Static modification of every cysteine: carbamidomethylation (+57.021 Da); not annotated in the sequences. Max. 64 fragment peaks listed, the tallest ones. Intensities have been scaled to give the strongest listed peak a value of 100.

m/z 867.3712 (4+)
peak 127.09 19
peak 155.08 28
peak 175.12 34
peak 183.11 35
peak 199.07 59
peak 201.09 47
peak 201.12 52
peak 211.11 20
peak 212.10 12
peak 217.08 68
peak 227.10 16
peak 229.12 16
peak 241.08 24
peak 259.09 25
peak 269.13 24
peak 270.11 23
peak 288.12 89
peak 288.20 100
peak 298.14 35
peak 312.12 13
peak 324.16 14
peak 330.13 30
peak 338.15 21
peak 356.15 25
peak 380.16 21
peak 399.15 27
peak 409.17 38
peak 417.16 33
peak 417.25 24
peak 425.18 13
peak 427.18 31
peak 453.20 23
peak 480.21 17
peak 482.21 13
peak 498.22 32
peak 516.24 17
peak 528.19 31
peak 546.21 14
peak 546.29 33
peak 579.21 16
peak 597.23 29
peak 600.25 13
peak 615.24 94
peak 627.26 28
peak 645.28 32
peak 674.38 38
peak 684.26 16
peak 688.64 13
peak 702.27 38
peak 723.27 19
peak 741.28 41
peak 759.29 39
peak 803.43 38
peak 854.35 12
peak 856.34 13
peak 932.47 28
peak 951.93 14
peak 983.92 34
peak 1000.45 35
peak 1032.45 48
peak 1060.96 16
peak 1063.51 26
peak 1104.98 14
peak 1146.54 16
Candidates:
  EVSEAEPGGGSSGDSGPPEESGQEM[Oxidation]MEEKEEIR	probable
Precursor mass error: +7.2 ppm
Cleavages seen: 14 of 32
From protein: Eukaryotic peptide chain release factor GTP-binding subunit ERF3B (GSPT2, Q8IYD1)
Residues: 155-187
Residues whose order the peaks leave open: E1-V2, S3-A5, P7-S15, P18-M25
Peak identities:
peak 127.09 19 = unknown
peak 155.08 28 = unknown
peak 175.12 34 = y1
peak 183.11 35 = unknown
peak 199.07 59 = unknown
peak 201.09 47 = unknown
peak 201.12 52 = a2
peak 211.11 20 = b2-H2O
peak 212.10 12 = internal-PGG
peak 217.08 68 = unknown
peak 227.10 16 = unknown
peak 229.12 16 = b2
peak 241.08 24 = unknown
peak 259.09 25 = unknown
peak 269.13 24 = internal-PGGG
peak 270.11 23 = internal-SEA-H2O
peak 288.12 89 = internal-SEA
peak 288.20 100 = y2
peak 298.14 35 = b3-H2O
peak 312.12 13 = internal-EAE-H2O
peak 324.16 14 = internal-PPE
peak 330.13 30 = internal-EAE
peak 338.15 21 = unknown
peak 356.15 25 = internal-PGGGS
peak 380.16 21 = unknown
peak 399.15 27 = unknown
peak 409.17 38 = unknown
peak 417.16 33 = internal-SEAE
peak 417.25 24 = y3
peak 425.18 13 = unknown
peak 427.18 31 = b4-H2O
peak 453.20 23 = internal-PPEE
peak 480.21 17 = unknown
peak 482.21 13 = unknown
peak 498.22 32 = b5-H2O
peak 516.24 17 = b5
peak 528.19 31 = unknown
peak 546.21 14 = unknown
peak 546.29 33 = y4
peak 579.21 16 = unknown
peak 597.23 29 = unknown
peak 600.25 13 = unknown
peak 615.24 94 = unknown
peak 627.26 28 = b6-H2O
peak 645.28 32 = b6
peak 674.38 38 = y5
peak 684.26 16 = unknown
peak 688.64 13 = y17(3+)
peak 702.27 38 = unknown
peak 723.27 19 = unknown
peak 741.28 41 = unknown
peak 759.29 39 = unknown
peak 803.43 38 = y6
peak 854.35 12 = unknown
peak 856.34 13 = unknown
peak 932.47 28 = y7
peak 951.93 14 = y16-CH4SO(2+)
peak 983.92 34 = y16(2+)
peak 1000.45 35 = y17-CH4SO(2+)
peak 1032.45 48 = y17(2+)
peak 1060.96 16 = y18(2+)
peak 1063.51 26 = y8
peak 1104.98 14 = unknown
peak 1146.54 16 = y9-CH4SO

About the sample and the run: Sample: Homo sapiens. The digesting enzyme was trypsin. The method of fragmentation was HCD.